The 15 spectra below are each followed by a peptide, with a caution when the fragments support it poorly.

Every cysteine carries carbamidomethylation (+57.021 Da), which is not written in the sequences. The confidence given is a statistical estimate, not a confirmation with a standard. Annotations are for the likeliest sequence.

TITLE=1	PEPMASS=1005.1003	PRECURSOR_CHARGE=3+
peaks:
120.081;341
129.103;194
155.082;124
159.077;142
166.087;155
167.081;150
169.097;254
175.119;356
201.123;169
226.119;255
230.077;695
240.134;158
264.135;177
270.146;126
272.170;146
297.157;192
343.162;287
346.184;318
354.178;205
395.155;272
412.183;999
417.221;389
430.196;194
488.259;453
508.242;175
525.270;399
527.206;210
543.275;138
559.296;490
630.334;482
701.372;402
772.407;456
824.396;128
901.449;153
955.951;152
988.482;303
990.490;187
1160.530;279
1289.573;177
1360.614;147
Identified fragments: no ion series assigned
Plausible peptides: unidentified

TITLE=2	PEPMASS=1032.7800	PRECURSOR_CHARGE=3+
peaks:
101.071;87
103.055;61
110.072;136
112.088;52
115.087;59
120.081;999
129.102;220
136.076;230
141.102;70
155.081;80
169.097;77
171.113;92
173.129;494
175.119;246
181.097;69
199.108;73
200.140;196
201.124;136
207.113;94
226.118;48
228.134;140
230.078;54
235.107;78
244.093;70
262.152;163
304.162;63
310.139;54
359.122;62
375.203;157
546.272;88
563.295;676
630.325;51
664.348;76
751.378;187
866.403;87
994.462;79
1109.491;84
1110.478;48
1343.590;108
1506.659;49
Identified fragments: no ion series assigned
Plausible peptides: no peptide assigned

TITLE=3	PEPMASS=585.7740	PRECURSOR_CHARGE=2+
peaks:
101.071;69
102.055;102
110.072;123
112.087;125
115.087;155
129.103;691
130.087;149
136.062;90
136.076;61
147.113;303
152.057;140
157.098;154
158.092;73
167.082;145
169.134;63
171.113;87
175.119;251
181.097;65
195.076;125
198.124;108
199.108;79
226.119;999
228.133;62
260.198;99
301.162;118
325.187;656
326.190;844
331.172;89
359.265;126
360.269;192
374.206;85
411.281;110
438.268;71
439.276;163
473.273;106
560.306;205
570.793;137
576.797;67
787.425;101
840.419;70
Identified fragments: 147.113 [y1]; 157.098 [b2]; 130.087 [y1-NH3]; 374.206 [y4-H3PO4]; 473.273 [y5-H3PO4]; 560.306 [y6-H3PO4]; 787.425 [y8-H3PO4]; 129.103 [a2]; 102.055 [imm. E]
Plausible peptides:
  GVENLSVS(ph)ASK (0.65)
  GVENLSVSAS(ph)K (0.25)
Positional isomers that this scan does not fully resolve.

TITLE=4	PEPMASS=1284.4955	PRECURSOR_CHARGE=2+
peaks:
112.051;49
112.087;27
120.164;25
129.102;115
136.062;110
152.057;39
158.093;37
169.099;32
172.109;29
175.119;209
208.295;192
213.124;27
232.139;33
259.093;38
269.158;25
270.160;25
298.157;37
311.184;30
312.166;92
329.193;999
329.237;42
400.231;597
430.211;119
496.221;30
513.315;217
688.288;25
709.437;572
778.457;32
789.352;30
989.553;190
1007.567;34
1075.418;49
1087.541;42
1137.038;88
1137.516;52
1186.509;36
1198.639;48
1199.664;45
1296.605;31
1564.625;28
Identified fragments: 175.119 [y1]; 232.139 [y2]; 329.193 [y3]; 400.231 [y4]; 513.315 [y5]; 709.437 [y7]; 1087.541 [y10]; 430.211 [b3]; 688.288 [b5]; 1075.418 [b8]; 158.093 [y1-NH3]; 311.184 [y3-H2O]; 312.166 [y3-NH3]; 778.457 [y8-H3PO4]; 989.553 [y10-H3PO4]; 298.157 [b2-NH3]; 169.099 [internal AP]; 259.093 [internal EE]; 112.087 [imm. R-NH3]
Plausible peptides:
  KWDEEEEES(ph)S(ph)APNS(ph)PVLAPGR isolated at M+1 (0.99)
Molecular formula: C99H154N27O47P3
Backbone bonds with an ion: 10 of 20
Order taken from the database: K1-D3, S9-A11, P12-S14, P15-V16

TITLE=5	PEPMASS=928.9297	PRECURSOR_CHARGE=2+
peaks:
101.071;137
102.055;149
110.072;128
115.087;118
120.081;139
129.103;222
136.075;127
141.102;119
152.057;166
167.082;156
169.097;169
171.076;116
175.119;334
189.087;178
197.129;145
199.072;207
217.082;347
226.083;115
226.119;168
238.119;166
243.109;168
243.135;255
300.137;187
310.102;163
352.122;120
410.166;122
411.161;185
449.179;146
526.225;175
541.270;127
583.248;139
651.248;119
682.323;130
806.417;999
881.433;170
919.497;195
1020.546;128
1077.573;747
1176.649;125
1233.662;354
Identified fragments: no ion series assigned
Plausible peptides: unknown

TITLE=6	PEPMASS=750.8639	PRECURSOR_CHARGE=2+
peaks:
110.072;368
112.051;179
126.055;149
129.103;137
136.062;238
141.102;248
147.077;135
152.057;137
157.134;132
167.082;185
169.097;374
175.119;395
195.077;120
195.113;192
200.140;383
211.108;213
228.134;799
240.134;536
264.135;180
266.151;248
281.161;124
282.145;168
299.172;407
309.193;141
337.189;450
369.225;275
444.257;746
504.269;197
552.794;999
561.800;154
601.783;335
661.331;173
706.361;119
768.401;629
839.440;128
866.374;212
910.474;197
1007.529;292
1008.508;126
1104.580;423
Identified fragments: 175.119 [y1]; 444.257 [y4]; 866.374 [y8]; 601.783 [y12²⁺]; 228.134 [b2]; 299.172 [b3]; 768.401 [y8-H3PO4]; 839.440 [y9-H3PO4]; 910.474 [y10-H3PO4]; 1007.529 [y11-H3PO4]; 504.269 [y11-H3PO4²⁺]; 1104.580 [y12-H3PO4]; 552.794 [y12-H3PO4²⁺]; 211.108 [b2-NH3]; 281.161 [b3-H2O]; 282.145 [b3-NH3]; 200.140 [a2]; 141.102 [internal AP-CO]; 169.097 [internal AP]; 195.113 [internal PP]; 240.134 [internal PAA]; 266.151 [internal APP]; 337.189 [internal APPA]
Plausible peptides:
  NLAPPAAPSAS(ph)PATR (0.85)
  NLAPPAAPS(ph)ASPATR (0.10)
Positional isomers that this scan does not fully resolve.
Molecular formula: C61H102N19O23P
Precursor error: -0.1 ppm
Backbone bonds with an ion: 5 of 14
Order taken from the database: N1-L2, P4-A7, P8-S11, P12-T14

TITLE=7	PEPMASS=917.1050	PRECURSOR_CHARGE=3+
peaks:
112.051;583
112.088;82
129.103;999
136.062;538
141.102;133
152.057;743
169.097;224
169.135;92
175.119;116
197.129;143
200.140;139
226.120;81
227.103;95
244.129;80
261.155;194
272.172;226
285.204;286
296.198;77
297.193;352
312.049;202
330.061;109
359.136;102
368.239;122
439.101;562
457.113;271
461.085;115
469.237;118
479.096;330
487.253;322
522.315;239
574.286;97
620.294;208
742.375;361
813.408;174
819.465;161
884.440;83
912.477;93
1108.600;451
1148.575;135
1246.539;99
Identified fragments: no ion series assigned
Plausible peptides: unknown

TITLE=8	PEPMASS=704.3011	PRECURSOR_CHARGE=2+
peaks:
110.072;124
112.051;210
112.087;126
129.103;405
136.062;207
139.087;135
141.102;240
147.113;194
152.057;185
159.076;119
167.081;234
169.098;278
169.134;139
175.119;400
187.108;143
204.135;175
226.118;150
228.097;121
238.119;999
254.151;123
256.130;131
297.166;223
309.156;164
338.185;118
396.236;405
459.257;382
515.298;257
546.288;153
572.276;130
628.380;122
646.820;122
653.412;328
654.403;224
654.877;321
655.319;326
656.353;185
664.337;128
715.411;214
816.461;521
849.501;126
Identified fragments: 175.119 [y1]; 159.076 [b2]; 515.298 [y5-H3PO4]; 628.380 [y6-H3PO4]; 715.411 [y7-H3PO4]; 816.461 [y8-H3PO4]; 228.097 [b3-H3PO4]; 655.319 [parent-H3PO4²⁺]; 112.087 [imm. R-NH3]
Plausible peptides:
  SAS(ph)PATSIGS(ph)LTR (0.80)
  SAS(ph)PATSIGSLT(ph)R (0.15)
Positional isomers that this scan does not fully resolve.

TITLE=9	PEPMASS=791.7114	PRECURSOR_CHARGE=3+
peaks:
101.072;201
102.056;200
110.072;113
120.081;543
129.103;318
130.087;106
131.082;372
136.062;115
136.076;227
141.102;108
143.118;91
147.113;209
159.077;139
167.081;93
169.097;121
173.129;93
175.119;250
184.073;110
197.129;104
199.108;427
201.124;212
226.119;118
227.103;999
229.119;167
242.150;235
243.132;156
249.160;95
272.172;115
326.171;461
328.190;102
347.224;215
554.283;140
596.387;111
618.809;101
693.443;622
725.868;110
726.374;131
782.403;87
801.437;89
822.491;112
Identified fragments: no ion series assigned
Plausible peptides: unassigned

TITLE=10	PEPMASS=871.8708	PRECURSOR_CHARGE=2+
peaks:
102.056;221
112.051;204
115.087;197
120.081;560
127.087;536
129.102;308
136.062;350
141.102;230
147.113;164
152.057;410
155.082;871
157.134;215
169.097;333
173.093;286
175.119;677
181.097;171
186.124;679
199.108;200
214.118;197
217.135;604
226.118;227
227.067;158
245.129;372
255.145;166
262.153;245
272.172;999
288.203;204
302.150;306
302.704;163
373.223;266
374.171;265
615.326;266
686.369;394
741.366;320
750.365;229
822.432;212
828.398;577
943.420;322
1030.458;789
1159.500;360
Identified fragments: 175.119 [y1]; 272.172 [y2]; 373.223 [y3]; 615.326 [b6]; 255.145 [y2-NH3]; 741.366 [y8-H3PO4]; 828.398 [y9-H3PO4]; 1159.500 [y12-H3PO4]; 943.420 [b10-H2O]; 1030.458 [b11-H3PO4]; 157.134 [a2]; 226.118 [internal AGP]; 302.150 [internal GPF]; 374.171 [internal PFE]; 102.056 [imm. E]; 120.081 [imm. F]
Plausible peptides:
  LAGPFESDSGS(ph)GNATPR (0.75)
  LAGPFESDS(ph)GSGNATPR (0.20)
Positional isomers that this scan does not fully resolve.

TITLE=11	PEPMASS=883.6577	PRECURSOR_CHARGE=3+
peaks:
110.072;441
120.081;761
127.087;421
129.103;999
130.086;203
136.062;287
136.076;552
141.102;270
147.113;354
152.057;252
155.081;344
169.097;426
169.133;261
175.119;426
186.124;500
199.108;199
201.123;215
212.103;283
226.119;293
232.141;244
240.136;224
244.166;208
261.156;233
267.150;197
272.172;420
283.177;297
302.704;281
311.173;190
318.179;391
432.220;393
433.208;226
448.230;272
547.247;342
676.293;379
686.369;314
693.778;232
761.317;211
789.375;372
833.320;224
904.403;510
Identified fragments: 147.113 [y1]; 261.156 [y2]; 318.179 [y3]; 432.220 [y4]; 547.247 [y5]; 676.293 [y6]; 789.375 [y7]; 904.403 [y8]; 155.081 [b2]; 212.103 [b3]; 311.173 [b4]; 448.230 [b5]; 129.103 [y1-H2O]; 130.086 [y1-NH3]; 127.087 [a2]; 283.177 [a4]; 110.072 [imm. H]; 120.081 [imm. F]; 136.076 [imm. Y]
Plausible peptides:
  GPGVHHNFDDS(ph)DS(ph)GYDLEDNGNK (0.95)
Molecular formula: C103H147N31O48P2
Precursor error: +0.9 ppm
Backbone bonds with an ion: 12 of 22
Order taken from the database: G1-P2, H6-Y15

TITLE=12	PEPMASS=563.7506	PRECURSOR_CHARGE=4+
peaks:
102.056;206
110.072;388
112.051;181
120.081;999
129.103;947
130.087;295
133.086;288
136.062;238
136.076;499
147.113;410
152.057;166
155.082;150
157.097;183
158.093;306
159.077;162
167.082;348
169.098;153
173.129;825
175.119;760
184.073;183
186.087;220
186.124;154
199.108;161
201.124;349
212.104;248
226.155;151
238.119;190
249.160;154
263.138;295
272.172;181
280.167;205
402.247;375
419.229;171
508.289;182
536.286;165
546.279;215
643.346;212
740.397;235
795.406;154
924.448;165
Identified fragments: no ion series assigned
Plausible peptides: not identified

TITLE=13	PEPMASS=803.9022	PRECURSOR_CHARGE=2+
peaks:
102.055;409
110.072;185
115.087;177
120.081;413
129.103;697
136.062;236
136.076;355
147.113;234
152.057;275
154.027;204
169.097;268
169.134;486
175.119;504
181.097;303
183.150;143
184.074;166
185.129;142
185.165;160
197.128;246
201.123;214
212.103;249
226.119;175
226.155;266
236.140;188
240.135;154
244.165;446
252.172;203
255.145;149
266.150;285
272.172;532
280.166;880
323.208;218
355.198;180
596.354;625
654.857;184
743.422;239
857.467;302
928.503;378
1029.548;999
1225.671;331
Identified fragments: 175.119 [y1]; 272.172 [y2]; 596.354 [y5]; 743.422 [y6]; 857.467 [y7]; 928.503 [y8]; 1029.548 [y9]; 1225.671 [y11]; 201.123 [b2]; 255.145 [y2-NH3]; 654.857 [y12-H3PO4²⁺]; 120.081 [imm. F]
Plausible peptides:
  LST(ph)PVTANFPNIPR (0.98)
Molecular formula: C69H112N19O23P
Precursor error: -1.1 ppm
Backbone bonds with an ion: 9 of 13
Order taken from the database: L1-S2, P4-V5, P10-I12

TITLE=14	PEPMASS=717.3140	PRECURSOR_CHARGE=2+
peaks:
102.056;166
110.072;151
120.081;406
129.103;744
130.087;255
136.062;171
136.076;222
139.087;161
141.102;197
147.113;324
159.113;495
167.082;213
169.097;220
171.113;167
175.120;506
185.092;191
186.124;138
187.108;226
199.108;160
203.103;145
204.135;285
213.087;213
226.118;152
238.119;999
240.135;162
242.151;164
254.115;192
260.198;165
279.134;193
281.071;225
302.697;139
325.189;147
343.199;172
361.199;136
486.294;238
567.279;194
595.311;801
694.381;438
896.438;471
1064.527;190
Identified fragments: 175.120 [y1]; 361.199 [y2]; 595.311 [y4]; 694.381 [y5]; 896.438 [y7]; 1064.527 [y9]; 203.103 [b2]; 567.279 [y10-H3PO4²⁺]; 185.092 [b2-H2O]; 110.072 [imm. H]
Plausible peptides:
  TTS(ph)PASDVPHWR (0.95)
Molecular formula: C59H89N18O22P
Precursor error: -0.1 ppm
Backbone bonds with an ion: 7 of 11
Order taken from the database: P4-A5, S6-D7, P9-H10

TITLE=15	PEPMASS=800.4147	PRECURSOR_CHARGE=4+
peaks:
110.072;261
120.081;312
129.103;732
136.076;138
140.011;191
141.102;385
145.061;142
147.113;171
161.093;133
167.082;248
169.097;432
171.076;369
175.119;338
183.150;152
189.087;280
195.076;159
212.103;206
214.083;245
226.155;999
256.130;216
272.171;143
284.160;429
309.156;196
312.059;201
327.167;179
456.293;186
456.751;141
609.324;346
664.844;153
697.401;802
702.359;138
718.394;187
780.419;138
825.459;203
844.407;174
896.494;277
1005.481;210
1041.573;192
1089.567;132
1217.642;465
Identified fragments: no ion series assigned
Plausible peptides: no peptide assigned

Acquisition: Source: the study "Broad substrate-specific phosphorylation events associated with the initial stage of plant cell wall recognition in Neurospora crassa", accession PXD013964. Material from Neurospora crassa was analysed. Acquisition was done on Q Exactive.